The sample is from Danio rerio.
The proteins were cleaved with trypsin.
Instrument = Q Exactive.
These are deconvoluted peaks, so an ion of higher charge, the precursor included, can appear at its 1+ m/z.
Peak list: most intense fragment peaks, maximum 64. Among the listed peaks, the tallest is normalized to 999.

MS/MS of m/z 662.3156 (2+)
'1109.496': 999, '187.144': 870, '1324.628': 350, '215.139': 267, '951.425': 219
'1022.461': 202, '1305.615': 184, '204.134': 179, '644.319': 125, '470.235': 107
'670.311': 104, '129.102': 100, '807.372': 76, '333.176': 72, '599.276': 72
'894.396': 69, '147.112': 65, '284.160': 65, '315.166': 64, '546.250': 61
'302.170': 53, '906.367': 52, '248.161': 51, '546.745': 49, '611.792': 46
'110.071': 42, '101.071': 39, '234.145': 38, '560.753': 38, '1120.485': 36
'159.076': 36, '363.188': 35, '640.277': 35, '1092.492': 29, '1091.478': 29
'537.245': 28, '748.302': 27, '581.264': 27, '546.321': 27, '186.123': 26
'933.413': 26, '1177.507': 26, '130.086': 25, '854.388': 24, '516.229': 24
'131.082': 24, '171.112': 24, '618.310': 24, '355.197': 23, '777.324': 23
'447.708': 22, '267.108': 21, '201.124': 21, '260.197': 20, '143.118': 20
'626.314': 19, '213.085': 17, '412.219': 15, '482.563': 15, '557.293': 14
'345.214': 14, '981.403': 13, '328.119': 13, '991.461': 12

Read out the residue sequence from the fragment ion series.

With a charge of 2+, the precursor at m/z 662.3156 amounts to 1322.617 Da as a neutral molecule.

y ladder, starting at 19.018 for water plus a proton, read from the C-terminus:
y1 147.112: +128.094 = K
y2 204.134: +57.022 = G
y3 333.176: +129.042 = E
y4 470.235: +137.059 = H
y5 599.276: +129.041 = E
y6 670.311: +71.035 = A
y7 807.372: +137.061 = H
y8 894.396: +87.024 = S
y9 951.425: +57.029 = G
y10 1022.461: +71.036 = A
y11 1109.496: +87.035 = S
Between the last y ion and the whole peptide (MH+): 214.13 = a gap, perhaps L/I + T

From the N-terminus, the b series, with one proton (1.007) as its origin:
b2 215.139: +214.132 = a gap, perhaps L/I + T
b3 302.170: +87.031 = S
b? 854.388: +552.218 = residues not identified by this step
b? 991.461: +137.073 = H
b? 1177.507: +186.046 = a gap, perhaps A + D, or E + G
Mass difference, last b ion to MH+ minus H2O: 128.11 = K

These steps get as far as <214.132>SAGSHAEHEGK, leaving the gaps open.

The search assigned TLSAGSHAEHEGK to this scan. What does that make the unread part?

TL weighs 214.132, for the gap of 214.132.
The whole peptide comes to 1322.621 Da, against 1322.617 measured.

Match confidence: firm, 99%
Explained peaks: immonium H (110.071), y1-H2O (129.102), y1-NH3 (130.086), int. SA-CO (131.082), y1 (147.112), int. SA (159.076), y2-H2O (186.123), a2 (187.144), int. LS (201.124), y2 (204.134), b2 (215.139), int. EH (267.108), b3-H2O (284.160), b3 (302.170), y3-H2O (315.166), y3 (333.176), b4-H2O (355.197), b5-H2O (412.219), y8++ (447.708), y4 (470.235), y11-H2O++ (546.250), b11++ (560.753), y5-H2O (581.264), y5 (599.276), y12++ (611.792), y6 (670.311), y7 (807.372), b9 (854.388), y8 (894.396), y9-H2O (933.413), y9 (951.425), b10 (991.461), y10 (1022.461), y11-H2O (1091.478), y11 (1109.496), b12 (1177.507)